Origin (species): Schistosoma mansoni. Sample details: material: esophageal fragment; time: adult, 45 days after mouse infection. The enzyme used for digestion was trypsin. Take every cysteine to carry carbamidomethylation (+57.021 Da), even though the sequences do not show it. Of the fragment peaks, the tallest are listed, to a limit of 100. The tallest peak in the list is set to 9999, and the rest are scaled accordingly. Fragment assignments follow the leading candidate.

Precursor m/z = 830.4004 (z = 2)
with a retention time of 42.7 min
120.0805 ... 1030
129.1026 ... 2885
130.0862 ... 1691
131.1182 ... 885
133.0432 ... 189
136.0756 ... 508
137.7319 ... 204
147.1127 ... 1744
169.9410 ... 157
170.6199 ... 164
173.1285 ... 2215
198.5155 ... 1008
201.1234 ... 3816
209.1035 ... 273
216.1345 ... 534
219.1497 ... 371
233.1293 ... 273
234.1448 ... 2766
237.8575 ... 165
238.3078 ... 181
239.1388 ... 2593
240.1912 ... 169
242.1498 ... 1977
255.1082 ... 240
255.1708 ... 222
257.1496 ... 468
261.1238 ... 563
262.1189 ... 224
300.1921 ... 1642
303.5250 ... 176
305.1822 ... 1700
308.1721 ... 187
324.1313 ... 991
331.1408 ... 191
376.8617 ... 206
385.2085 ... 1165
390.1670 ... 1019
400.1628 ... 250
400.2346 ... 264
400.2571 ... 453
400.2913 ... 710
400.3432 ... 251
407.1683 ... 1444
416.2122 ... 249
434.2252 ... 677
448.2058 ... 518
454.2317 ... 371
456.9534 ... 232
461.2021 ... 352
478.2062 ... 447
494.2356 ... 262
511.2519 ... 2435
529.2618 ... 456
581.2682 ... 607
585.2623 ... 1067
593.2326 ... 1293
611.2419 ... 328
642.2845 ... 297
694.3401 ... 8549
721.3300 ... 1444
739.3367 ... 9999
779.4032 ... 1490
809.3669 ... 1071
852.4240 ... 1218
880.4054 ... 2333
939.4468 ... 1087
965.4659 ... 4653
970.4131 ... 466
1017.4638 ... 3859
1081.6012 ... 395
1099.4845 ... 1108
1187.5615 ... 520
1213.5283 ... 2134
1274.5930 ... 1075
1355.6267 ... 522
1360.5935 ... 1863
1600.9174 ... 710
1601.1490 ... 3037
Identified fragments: 120.0805 (immonium F), 129.1026 (y1-H2O), 130.0862 (y1-NH3), 133.0432 (immonium C(cam)), 147.1127 (y1), 173.1285 (a2), 201.1234 (b2), 300.1921 (b3), 324.1313 (internal HDA), 407.1683 (internal PGHD), 448.2058 (y4), 478.2062 (internal PGHDA), 585.2623 (y5), 593.2326 (internal PGHDAD), 642.2845 (y6), 721.3300 (b6), 739.3367 (y7), 852.4240 (y8), 939.4468 (y9), 1099.4845 (y10), 1213.5283 (y11), 1360.5935 (y12)
Best match: SLVFNCSLPGHDADK (prob. 90%)
PTMs: only the fixed ones
Elemental formula: C71H110N20O24S
Theoretical neutral mass: 1658.7723 Da
Precursor error: +8.4 ppm
Share of listed intensity explained: 42%
Bond coverage: 11 of 14
Protein match: Complement component 1 Q subcomponent-binding protein, mitochondrial (A0A5K4FBN8)
Taxon: Schistosoma mansoni
Order taken from the database: S1-L2, D12-D14